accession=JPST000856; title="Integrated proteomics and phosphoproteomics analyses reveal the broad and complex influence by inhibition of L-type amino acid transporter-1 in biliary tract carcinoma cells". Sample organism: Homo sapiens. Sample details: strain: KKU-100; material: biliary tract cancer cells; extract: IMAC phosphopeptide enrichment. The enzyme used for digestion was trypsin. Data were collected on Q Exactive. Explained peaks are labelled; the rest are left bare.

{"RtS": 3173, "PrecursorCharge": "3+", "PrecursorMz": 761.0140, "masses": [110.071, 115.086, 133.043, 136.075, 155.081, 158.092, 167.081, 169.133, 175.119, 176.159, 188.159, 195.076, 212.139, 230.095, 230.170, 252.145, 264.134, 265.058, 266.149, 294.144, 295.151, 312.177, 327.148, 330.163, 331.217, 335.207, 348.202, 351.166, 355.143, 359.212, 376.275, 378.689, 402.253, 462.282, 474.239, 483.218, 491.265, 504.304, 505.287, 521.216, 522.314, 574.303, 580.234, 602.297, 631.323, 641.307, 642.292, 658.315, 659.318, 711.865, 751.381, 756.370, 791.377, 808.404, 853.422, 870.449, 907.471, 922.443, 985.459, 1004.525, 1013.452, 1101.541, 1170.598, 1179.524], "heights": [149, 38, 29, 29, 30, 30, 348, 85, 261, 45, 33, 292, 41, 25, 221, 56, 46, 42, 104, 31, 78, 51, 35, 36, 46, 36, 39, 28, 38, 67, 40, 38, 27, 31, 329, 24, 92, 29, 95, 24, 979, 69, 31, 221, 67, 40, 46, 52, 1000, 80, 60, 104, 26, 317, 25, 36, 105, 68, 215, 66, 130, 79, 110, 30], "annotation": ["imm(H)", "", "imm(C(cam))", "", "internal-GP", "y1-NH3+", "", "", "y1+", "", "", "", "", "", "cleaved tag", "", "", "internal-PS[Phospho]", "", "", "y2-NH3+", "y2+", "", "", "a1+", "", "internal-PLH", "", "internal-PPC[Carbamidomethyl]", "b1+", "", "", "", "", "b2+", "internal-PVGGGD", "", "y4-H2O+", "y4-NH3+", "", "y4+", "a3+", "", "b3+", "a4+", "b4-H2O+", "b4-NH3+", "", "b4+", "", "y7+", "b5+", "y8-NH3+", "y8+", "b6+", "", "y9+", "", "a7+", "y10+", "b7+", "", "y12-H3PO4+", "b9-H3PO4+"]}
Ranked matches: {"[TMT6plex]-EDQGPPC[Carbamidomethyl]PS[Phospho]PVGGGDPLHR": "very strong, 99%"}
Modifications: a TMT 6/10/11-plex tag on the N-terminus, carbamidomethylation on C7 and phosphorylation on S9
Molecular formula: C90[13C]4H147N27[15N]O34PS
Matched intensity: 73%
Bond coverage: 14 of 18
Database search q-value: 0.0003
Protein: Polycystin-2 (PKD2, Q13563)
Protein positions: 158-176
Precursor neutral mass: 2280.020 Da
Residues the ladder does not order: P8-S9, G13-D15, P16-L17